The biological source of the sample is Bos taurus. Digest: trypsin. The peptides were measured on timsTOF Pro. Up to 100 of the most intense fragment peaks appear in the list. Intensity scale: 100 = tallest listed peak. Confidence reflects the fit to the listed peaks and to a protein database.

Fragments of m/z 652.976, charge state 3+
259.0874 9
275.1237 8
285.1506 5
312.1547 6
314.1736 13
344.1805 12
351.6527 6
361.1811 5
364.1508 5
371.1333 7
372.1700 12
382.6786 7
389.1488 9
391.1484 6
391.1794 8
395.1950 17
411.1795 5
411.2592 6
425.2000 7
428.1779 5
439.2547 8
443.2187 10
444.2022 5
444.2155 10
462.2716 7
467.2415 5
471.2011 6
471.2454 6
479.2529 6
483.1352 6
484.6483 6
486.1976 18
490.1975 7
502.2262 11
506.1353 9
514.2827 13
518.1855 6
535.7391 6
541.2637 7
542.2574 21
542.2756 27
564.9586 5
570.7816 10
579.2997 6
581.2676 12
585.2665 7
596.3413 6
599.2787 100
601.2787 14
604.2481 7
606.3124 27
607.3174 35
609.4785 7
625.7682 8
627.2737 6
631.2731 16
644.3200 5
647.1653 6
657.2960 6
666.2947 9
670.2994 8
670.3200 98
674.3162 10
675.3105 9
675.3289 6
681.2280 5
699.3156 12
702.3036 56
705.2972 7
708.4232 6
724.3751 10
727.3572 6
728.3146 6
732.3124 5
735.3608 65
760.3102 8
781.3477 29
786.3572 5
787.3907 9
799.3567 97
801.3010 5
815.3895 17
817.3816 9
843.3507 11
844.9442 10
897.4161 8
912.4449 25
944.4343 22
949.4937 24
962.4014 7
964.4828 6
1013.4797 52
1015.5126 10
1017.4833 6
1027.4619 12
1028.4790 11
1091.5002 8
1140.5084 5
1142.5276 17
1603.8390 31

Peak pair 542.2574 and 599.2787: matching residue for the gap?
The residue matching the gap of 57.0213 is glycine (G), residue mass 57.0215.

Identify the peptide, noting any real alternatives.
1. ALEEVC(+57.02)IETIEAGFM(+15.99)TK 99%

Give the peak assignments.
ion	m/z
y3	395.1950
y4	542.2574
y5	599.2787
y6	670.3200
y7	799.3567
y8	912.4449
y9	1013.4797
y10	1142.5276
b3	314.1736
b4	443.2187
b5	542.2756
b6	702.3036
b7	815.3895
b8	944.4343
y5-H2O	581.2676
y7-CH4SO	735.3608
y7-H2O	781.3477
y7-H2O++	391.1794
y9-CH4SO	949.4937
y12-H2O++	699.3156
b4-H2O	425.2000
b9-H2O	1027.4619
a5	514.2827
a6	674.3162
a7	787.3907
int. EE	259.0874
int. IET	344.1805
int. LEE	372.1700
int. EVC(+57.02)I	502.2262
int. EEVC(+57.02)	518.1855

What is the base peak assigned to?
Peak m/z 599.2787 -> y5: the last 5 residues (GFMTK), charge 1+.

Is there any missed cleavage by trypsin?
Missed cleavages: none.